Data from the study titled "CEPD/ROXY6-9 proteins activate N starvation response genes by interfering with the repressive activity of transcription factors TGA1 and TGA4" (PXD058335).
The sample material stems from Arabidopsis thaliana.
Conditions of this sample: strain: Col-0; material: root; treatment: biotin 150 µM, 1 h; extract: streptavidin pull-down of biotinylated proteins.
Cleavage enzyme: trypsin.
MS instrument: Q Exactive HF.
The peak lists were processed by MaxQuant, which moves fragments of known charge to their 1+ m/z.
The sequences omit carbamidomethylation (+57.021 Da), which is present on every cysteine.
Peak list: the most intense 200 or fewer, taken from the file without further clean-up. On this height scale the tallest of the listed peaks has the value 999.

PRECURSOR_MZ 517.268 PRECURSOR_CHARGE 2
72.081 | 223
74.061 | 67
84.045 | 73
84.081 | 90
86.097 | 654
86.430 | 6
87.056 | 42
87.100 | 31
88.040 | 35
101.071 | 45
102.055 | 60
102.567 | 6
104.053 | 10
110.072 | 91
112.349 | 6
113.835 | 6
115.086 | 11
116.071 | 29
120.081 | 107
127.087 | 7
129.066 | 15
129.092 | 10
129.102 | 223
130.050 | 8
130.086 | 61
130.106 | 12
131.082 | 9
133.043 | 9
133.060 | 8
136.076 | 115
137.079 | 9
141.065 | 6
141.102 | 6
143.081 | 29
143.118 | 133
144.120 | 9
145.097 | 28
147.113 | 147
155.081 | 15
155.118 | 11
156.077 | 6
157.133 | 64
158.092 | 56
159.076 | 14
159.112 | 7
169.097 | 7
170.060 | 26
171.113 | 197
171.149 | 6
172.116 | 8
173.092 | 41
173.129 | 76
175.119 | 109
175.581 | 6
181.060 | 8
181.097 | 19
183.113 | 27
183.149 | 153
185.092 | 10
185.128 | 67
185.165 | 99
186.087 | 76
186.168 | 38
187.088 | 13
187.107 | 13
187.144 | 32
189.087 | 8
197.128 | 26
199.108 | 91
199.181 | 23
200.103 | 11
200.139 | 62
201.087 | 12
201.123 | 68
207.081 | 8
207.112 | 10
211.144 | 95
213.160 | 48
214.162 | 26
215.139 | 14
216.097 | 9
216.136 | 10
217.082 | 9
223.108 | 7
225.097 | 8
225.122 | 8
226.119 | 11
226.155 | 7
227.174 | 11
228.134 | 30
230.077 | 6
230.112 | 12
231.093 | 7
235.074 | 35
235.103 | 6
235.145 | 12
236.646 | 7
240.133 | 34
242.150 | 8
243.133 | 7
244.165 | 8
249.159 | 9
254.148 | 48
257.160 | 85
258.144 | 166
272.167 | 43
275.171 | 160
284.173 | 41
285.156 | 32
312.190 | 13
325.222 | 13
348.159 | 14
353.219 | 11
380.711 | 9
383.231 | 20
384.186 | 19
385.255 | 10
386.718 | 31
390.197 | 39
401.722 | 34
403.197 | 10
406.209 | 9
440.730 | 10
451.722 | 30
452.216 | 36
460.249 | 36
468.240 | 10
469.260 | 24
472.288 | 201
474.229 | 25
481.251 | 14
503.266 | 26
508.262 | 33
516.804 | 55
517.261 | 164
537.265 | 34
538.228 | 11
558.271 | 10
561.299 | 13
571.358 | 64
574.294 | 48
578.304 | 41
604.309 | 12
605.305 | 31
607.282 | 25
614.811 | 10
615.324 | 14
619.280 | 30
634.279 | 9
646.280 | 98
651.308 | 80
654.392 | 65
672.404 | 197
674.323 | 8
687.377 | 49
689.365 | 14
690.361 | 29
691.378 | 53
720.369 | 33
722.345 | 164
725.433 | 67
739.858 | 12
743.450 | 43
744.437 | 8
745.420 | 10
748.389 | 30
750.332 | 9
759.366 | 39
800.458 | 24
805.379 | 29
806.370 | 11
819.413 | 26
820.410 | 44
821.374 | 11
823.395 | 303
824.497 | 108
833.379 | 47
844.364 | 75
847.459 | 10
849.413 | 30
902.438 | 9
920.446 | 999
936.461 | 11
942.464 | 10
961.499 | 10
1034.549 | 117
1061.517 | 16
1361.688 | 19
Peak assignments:
147.11 → y(1)
275.17 → y(2)
390.20 → y(3)
537.27 → y(4)
651.31 → y(5)
722.35 → y(6)
823.40 → y(7)
920.45 → y(8)
211.14 → b(2)
312.19 → b(3)
383.23 → b(4)
759.37 → b(7)
129.10 → y(1)-H2O
130.09 → y(1)-NH3
257.16 → y(2)-H2O
258.14 → y(2)-NH3
634.28 → y(5)-NH3
805.38 → y(7)-H2O
806.37 → y(7)-NH3
403.20 → y(7)-H2O++
902.44 → y(8)-H2O
451.72 → y(8)-H2O++
452.22 → y(8)-NH3++
183.15 → a(2)
508.26 → precursor-H2O++
145.10 → int. TA-CO
155.08 → int. TA-H2O
158.09 → int. AN-CO
171.11 → int. PT-CO
173.09 → int. TA
181.10 → int. PT-H2O
186.09 → int. AN
199.11 → int. PT
384.19 → int. PTAN
646.28 → int. PTANFD
74.06 → Imm-T
84.05 → Imm-Q-NH3
84.08 → Imm-K-NH3
86.10 → Imm-L/I
87.06 → Imm-N
88.04 → Imm-D
101.07 → Imm-Q
120.08 → Imm-F
87.10 → Imm-L/I M+1
130.11 → y(1)-H2O M+1
172.12 → int. PT-CO M+1
Peptide call: LPTANFDQK
P(correct): 0.99
Modifications: none; Formula: C46H72N12O15; Theoretical neutral mass: 1032.5240 Da; Share of listed intensity explained: 52%; Cleavages seen: 8 of 8; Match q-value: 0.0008; Precursor neutral mass: 1032.521 Da